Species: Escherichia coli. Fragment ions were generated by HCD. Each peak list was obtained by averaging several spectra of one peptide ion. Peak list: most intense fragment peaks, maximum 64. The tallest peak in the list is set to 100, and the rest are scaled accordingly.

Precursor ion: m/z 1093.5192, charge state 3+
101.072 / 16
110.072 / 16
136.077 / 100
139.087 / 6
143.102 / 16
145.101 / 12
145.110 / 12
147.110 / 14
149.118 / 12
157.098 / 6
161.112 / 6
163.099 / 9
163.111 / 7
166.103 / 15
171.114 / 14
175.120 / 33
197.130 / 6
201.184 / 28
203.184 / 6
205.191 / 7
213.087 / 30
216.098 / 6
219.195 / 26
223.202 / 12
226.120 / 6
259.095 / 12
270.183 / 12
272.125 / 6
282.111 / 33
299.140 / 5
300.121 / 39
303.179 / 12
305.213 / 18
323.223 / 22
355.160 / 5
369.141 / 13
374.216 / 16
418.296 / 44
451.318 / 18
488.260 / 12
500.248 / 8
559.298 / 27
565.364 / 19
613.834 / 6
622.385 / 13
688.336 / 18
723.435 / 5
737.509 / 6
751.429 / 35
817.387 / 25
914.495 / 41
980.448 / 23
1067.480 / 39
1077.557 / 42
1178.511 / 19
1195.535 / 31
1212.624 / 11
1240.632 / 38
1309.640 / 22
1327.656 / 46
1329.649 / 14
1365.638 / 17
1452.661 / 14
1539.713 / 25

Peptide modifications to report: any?
Yes, the peptide carries an iTRAQ 8-plex tag on the N-terminus.

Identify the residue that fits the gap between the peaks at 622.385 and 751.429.
The gap amounts to 129.044; the matching residue is glutamate (E) at residue mass 129.043.

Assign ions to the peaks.
| m/z | ion |
|---|---|
| 101.072 | imm. Q |
| 136.077 | imm. Y |
| 171.114 | GI internal |
| 175.120 | y1 |
| 213.087 | PD internal |
| 216.098 | QS internal |
| 259.095 | EE internal |
| 282.111 | SPD-18 internal |
| 300.121 | SPD internal |
| 303.179 | y3 |
| 305.213 | intact tag |
| 374.216 | y4 |
| 418.296 | b1 |
| 488.260 | y5 |
| 559.298 | y6 |
| 565.364 | b2 |
| 622.385 | b3 |
| 688.336 | y7 |
| 723.435 | a4 |
| 751.429 | b4 |
| 817.387 | y8 |
| 914.495 | b5 |
| 980.448 | y9 |
| 1067.480 | y10 |
| 1077.557 | b6 |
| 1178.511 | y11-17 |
| 1195.535 | y11 |
| 1212.624 | a7 |
| 1240.632 | b7 |
| 1309.640 | b8-18 |
| 1327.656 | b8 |
| 1365.638 | y13 |
| 1452.661 | y14 |
| 1539.713 | b10 |

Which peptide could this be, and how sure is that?
#1 [+304.2054]-LFGEYYYSPDSLSSGIQSYEEANAGAR (confidence 99%)

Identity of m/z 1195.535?
m/z 1195.535 is assigned as y11, that is, the last 11 residues (QSYEEANAGAR), charge 1+.

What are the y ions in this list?
y1, y3, y4, y5, y6, y7, y8, y9, y10, y11, y13 and y14.

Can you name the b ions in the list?
b1, b2, b3, b4, b5, b6, b7, b8 and b10.